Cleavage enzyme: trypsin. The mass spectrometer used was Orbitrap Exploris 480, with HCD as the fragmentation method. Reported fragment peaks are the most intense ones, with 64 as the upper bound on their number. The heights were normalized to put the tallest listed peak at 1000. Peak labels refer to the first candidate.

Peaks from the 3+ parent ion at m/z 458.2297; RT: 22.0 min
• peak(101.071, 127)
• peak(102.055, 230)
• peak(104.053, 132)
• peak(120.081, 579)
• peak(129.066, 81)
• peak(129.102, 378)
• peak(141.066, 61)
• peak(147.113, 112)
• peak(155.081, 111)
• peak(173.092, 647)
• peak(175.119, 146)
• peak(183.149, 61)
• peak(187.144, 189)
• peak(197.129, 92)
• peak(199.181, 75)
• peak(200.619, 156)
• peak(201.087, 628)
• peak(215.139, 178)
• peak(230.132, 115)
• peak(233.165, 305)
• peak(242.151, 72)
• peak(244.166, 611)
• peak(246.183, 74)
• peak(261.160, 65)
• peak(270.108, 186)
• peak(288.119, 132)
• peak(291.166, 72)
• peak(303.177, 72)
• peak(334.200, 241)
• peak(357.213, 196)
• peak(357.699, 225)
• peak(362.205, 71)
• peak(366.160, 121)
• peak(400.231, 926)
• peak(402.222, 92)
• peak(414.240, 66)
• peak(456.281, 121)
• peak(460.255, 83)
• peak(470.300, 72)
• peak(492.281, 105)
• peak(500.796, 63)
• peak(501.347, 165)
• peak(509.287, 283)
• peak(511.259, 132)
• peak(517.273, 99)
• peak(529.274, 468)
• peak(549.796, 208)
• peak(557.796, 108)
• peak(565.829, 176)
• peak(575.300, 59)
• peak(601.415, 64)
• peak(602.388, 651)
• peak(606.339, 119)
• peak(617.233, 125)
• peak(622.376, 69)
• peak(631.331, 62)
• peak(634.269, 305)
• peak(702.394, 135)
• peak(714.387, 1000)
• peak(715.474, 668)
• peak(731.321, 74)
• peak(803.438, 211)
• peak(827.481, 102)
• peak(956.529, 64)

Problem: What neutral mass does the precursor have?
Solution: Multiplying (m/z − 1.00728) by 3 gives a neutral mass of 1371.667 Da.

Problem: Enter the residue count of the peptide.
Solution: It contains 12 residues.

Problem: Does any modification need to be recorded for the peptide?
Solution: No.

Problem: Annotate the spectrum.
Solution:
175.119 y1 +R
303.177 y3 +AG
400.231 y4 +P
200.619 y4++
529.274 y5 +E
634.269 b5
731.321 b6 +P
511.259 y5-H2O
102.055 Imm-E
104.053 Imm-M

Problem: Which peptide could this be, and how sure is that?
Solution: MKMENPLEPAGR
Est. probability: 99%

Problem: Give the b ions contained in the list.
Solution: b5 and b6.

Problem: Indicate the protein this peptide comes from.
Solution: Gamma-glutamyl phosphate reductase (proA, B2UNZ6), residues 1 to 12.

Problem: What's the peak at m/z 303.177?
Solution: The ion at m/z 303.177 is y3, corresponding to the last 3 residues (AGR), charge 1+.

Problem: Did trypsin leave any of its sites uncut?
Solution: No cut occurred after K2, so the count is 1.